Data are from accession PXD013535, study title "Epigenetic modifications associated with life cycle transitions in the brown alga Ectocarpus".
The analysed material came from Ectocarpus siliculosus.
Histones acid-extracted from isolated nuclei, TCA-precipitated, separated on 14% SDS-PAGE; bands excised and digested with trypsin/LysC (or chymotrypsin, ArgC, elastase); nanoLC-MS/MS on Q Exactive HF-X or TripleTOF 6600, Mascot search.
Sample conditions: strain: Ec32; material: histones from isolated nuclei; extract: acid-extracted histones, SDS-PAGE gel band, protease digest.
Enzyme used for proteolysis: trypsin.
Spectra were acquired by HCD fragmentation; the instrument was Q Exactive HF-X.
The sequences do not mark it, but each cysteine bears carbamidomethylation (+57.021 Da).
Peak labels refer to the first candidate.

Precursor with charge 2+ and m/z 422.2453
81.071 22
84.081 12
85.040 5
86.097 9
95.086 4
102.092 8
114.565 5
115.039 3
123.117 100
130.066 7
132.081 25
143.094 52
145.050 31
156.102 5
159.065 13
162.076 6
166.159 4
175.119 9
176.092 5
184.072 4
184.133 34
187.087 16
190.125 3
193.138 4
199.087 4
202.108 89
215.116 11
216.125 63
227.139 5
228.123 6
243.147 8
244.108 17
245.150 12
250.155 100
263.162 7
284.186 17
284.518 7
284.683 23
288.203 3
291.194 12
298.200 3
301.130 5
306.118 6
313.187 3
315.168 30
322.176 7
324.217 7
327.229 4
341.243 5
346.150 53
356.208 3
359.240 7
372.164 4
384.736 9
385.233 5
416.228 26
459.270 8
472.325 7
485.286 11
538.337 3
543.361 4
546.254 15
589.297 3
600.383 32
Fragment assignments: y1 +R 175.119, y2 +L 288.203, y3 +A 359.240, y4 +L 472.325, y5 +A 543.361, y6 +G 600.383, b2 +GW 244.108, b3 +G 301.130, b4 +A 372.164, Imm-L/I 86.097
Potential peptides:
1) GWGALALR | 90%
PTMs: none | Elemental formula: C39H62N12O9 | Theoretical neutral mass: 842.4763 Da | Error: -0.3 ppm | Backbone bonds with an ion: 6 of 7 | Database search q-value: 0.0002 | From protein: Mitochondrial phosphate carrier protein (Esi_0000_0547, D8LBM7) | Location: 193-200 | Organism: Ectocarpus siliculosus | Residues whose order the peaks leave open: G1-W2